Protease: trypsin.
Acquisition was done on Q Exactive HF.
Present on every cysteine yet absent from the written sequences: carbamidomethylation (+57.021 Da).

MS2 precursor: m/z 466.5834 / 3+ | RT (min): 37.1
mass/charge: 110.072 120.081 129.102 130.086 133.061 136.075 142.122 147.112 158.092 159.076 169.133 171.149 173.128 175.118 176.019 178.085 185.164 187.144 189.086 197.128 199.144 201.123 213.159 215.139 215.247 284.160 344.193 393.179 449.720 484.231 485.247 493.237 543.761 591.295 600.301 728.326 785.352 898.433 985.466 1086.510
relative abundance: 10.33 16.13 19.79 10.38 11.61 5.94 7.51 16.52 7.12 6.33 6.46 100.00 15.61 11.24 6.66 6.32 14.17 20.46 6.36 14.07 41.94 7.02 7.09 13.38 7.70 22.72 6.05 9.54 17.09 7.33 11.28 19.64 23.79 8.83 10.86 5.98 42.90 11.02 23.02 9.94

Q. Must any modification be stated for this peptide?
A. The answer is no.

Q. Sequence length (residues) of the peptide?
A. The peptide has 13 residues.

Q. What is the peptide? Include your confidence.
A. VVLTSLGQDHNSK
P(correct): 0.99
Also possible: none found

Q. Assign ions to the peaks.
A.
  110.072 H immonium
  129.102 y1-H2O
  130.086 y1-NH3
  147.112 y1
  171.149 a2
  173.128 int. SL-CO
  185.164 int. VL-CO
  187.144 int. LT-CO
  189.086 int. TS
  197.128 int. LT-H2O
  199.144 b2
  201.123 int. SL
  213.159 int. VL
  215.139 int. LT
  393.179 y7^2
  449.720 y8^2
  484.231 y9-H2O^2
  485.247 y4
  493.237 y9^2
  543.761 y10^2
  591.295 y11-H2O^2
  600.301 y11^2
  728.326 y6
  785.352 y7
  898.433 y8
  985.466 y9
  1086.510 y10

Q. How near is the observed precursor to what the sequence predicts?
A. Expected m/z 466.5843; deviation -1.9 ppm.

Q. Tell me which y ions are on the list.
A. y1, y4, y6, y7, y8, y9, y10 and y11.

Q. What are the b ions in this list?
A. b2.